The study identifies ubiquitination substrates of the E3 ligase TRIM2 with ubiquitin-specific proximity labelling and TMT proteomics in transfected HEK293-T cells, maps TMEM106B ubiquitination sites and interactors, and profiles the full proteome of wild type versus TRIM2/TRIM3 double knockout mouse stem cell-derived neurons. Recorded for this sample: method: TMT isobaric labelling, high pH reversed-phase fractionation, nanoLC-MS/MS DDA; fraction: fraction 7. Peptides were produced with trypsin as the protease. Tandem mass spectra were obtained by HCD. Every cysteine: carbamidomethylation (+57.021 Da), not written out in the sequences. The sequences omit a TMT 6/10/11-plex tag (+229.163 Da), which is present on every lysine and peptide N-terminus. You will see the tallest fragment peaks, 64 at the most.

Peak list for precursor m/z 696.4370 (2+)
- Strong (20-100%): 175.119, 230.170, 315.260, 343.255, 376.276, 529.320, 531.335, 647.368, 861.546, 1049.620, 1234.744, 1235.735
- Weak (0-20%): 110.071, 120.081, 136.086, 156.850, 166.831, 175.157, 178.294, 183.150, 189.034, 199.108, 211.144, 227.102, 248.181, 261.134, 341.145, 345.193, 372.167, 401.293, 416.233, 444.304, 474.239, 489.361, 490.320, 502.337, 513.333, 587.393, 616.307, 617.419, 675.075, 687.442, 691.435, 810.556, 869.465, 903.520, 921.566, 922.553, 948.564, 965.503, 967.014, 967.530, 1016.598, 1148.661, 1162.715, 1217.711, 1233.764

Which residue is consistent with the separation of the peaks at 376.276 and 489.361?
The two peaks differ by 113.085; this matches leucine or isoleucine (L/I), residue mass 113.084.

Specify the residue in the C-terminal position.
Residue: lysine (K).

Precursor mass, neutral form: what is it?
1390.859 Da [(m/z − 1.00728) × 2].

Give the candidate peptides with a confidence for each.
- ITSPFQLK (98%)

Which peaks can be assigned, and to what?
120.081 Imm-F
230.170 intact tag
315.260 a1+
343.255 b1+
376.276 y1+
444.304 b2+
489.361 y2+
531.335 b3+
617.419 y3+
861.546 y5+
903.520 b6+
948.564 y6+
1016.598 b7+
1049.620 y7+

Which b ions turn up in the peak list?
b1, b2, b3, b6 and b7.

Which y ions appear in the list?
y1, y2, y3, y5, y6 and y7.

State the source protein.
SWI/SNF-related matrix-associated actin-dependent regulator of chromatin subfamily A member 1 (Smarca1, Q6PGB8, Mus musculus), residues 59 to 66.